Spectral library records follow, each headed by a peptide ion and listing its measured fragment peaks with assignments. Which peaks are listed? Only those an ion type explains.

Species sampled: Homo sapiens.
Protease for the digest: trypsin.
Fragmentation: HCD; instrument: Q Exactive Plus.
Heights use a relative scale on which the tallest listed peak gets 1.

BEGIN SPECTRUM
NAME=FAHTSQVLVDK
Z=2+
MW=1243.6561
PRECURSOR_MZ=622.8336
m/z,Relative intensity,label
110.071,0.33,immonium H
120.081,0.13,immonium F
129.102,0.33,y1-18
130.086,0.11,y1-17
147.112,0.26,y1
191.117,0.13,a2
209.105,0.09,internal AH
216.096,0.08,internal SQ
239.113,0.11,internal HT
244.128,0.08,y2-18
262.140,0.62,y2
315.166,0.07,internal SQV
338.161,0.11,b3-18
356.172,0.43,b3
361.208,0.26,y3
416.214,0.08,internal TSQV
457.222,0.09,b4
474.299,0.14,y4
504.776,0.69,y9-18^2
513.782,1.00,y9^2
526.239,0.07,b5-18
540.298,0.18,y10-18^2
549.302,0.10,y10^2
613.829,0.30,precursor-18^2
672.310,0.22,b6
753.375,0.08,b7-18
771.378,0.47,b7
788.456,0.36,y7
884.462,0.29,b8
889.497,0.65,y8
983.540,0.14,b9
1026.552,0.19,y9
END SPECTRUM
Confidence: 99%

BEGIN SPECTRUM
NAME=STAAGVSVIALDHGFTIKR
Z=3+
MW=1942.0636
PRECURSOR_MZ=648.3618
m/z,Relative intensity,label
120.080,0.08,immonium F
129.102,0.11,internal GV-28
143.081,0.28,internal AA
157.097,0.09,internal GV
161.092,0.22,a2
171.076,0.45,b2-18
175.121,0.32,y1
187.108,0.07,internal VS
189.087,0.27,b2
200.103,0.11,internal AAG
242.113,0.68,b3-18
244.129,0.08,internal TAA
260.124,0.23,b3
299.172,0.09,internal AAGV
313.151,0.06,b4-18
331.162,0.08,b4
429.751,0.08,y7^2
487.262,0.06,y8^2
543.809,0.06,y9^2
579.324,0.28,y10^2
635.866,0.33,y11^2
642.364,0.07,precursor-18^3
685.401,0.10,y12^2
685.905,0.12,y12^2+i
721.436,0.24,y6
728.918,1.00,y13^2
778.446,0.24,y14^2
797.962,0.07,y15-18^2
806.964,0.87,y15^2
842.484,0.57,y16^2
858.495,0.56,y7
877.997,0.65,y17^2
973.516,0.38,y8
1086.603,0.33,y9
1157.645,0.51,y10
1270.724,0.32,y11
1456.821,0.10,y13
END SPECTRUM
Confidence: 99%